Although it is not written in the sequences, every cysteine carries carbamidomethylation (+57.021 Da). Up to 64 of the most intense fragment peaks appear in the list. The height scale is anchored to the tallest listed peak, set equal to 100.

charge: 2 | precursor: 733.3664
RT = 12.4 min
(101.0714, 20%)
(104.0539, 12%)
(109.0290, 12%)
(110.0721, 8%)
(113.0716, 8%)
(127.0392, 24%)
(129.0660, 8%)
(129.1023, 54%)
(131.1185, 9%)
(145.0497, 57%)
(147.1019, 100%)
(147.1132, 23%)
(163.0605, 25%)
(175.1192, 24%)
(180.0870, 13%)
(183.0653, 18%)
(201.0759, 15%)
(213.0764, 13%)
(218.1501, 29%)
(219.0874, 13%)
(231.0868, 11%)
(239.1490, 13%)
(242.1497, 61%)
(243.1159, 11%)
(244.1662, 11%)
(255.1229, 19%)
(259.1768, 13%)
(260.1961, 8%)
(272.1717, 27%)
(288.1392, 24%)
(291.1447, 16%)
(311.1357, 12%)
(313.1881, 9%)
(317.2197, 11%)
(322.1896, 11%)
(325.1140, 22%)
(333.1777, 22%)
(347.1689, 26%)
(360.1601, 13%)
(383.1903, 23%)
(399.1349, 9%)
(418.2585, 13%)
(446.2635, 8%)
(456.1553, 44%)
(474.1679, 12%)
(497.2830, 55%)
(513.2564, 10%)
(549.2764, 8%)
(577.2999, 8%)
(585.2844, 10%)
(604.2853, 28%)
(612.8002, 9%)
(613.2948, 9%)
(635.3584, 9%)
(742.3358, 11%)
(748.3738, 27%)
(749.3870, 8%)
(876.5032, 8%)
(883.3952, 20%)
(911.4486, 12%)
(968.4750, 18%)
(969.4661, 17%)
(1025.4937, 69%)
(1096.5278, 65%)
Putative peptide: GALQAGGYGGHPQPR - 0.90
Formula: C63H96N22O19 | Error: -2.7 ppm | Bond coverage: 9 of 14 | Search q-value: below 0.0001 | Precursor neutral mass: 1464.718 Da | Order not fixed by the main ion series: G1-A2, Y8-H11, P12-Q13
Annotation: 1025.4937 y10 | 1096.5278 y11 | 242.1497 b3 | 497.2830 y4 | 604.2853 y12-17^2+ | 272.1717 y2 | 175.1192 y1 | 101.0714 a2 | 968.4750 y9 | 969.4661 b11 | 911.4486 y8 | 513.2564 y10^2+ | 313.1881 ALQ internal | 612.8002 y12^2+ | 129.0660 b2 | 110.0721 imm H

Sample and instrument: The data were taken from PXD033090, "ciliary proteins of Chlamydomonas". The biological material was derived from Chlamydomonas reinhardtii. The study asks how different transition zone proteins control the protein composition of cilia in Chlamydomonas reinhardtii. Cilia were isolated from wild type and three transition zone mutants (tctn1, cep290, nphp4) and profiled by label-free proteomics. The sample: strain: 21gr (CC-1690, mt+); genotype: wild type; material: cilia. The proteins were cleaved with trypsin. Precursors were fragmented using HCD; instrument: Q Exactive HF.